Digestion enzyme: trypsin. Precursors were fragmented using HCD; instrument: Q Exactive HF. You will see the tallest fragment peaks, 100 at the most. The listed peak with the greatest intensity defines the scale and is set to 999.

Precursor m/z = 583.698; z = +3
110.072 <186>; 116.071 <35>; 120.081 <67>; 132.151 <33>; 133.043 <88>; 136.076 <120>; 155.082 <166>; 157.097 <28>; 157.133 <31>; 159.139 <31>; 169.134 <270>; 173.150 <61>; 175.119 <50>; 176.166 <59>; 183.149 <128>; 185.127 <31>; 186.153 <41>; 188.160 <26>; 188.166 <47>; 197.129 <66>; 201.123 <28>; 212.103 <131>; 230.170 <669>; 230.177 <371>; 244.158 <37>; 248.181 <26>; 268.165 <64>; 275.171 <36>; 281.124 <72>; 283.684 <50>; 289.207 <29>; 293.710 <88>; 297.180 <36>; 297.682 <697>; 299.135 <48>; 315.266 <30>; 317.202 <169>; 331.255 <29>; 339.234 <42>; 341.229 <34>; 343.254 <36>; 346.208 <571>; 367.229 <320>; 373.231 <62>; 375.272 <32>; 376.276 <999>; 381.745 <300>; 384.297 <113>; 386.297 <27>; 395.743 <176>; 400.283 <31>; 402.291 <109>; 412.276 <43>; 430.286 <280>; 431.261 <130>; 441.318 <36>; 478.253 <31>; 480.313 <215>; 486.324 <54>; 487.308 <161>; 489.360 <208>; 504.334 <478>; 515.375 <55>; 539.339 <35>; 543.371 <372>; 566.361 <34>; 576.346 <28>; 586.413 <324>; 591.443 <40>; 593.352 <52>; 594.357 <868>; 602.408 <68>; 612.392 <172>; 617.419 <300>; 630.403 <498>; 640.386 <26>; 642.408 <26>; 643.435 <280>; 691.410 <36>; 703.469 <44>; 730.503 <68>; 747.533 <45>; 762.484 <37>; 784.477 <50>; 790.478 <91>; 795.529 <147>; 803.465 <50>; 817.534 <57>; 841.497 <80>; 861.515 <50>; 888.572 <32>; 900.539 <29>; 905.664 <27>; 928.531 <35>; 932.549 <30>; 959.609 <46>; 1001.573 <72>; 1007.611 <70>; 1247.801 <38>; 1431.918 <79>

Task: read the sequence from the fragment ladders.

The neutral mass calculated from the precursor m/z 583.698 and charge 3+ is 1748.072 Da.

Starting from water plus a proton (19.018), the y series reads from the C-terminus:
y1 376.276: +357.258 = K(+229.16)
y2 504.334: +128.058 = Q
y3 617.419: +113.085 = L/I
y4 730.503: +113.084 = L/I
y5 817.534: +87.031 = S
y6 888.572: +71.038 = A
y7 959.609: +71.037 = A
Subtract the last y ion from the whole peptide (MH+): 789.47 = an unresolved gap

Here is the b series, read from the N-terminus and starting from a proton (1.007):
b1 367.229: +366.222 = H with the terminal +229.16
b2 480.313: +113.084 = L/I
b3 594.357: +114.044 = N
b4 691.410: +97.053 = P
b5 790.478: +99.068 = V
b6 861.515: +71.037 = A
b7 932.549: +71.034 = A

The peptide comes out as [+229.1629]-HINPVAASLIQK[+229.1629], calculated mass 1748.071 Da. Telling L from I takes more than these masses.

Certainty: 0.99
Assigned peaks:
376.276  y1 +K[+229.1629]
504.334  y2 +Q
617.419  y3 +I
730.503  y4 +L
817.534  y5 +S
888.572  y6 +A
959.609  y7 +A
367.229  b1 +[+229.1629]-H
480.313  b2 +I
594.357  b3 +N
297.682  b3(2+)
691.410  b4 +P
346.208  b4(2+)
790.478  b5 +V
395.743  b5(2+)
861.515  b6 +A
431.261  b6(2+)
932.549  b7 +A
486.324  y2-H2O
487.308  y2-NH3
244.158  y2-NH3(2+)
576.346  b3-H2O
1001.573  b8-H2O
339.234  a1
566.361  a3
762.484  a5
169.134  internal-PV-CO
197.129  internal-PV
201.123  internal-SL
212.103  internal-NP
268.165  internal-PVA
110.072  H immonium
230.170  cleaved tag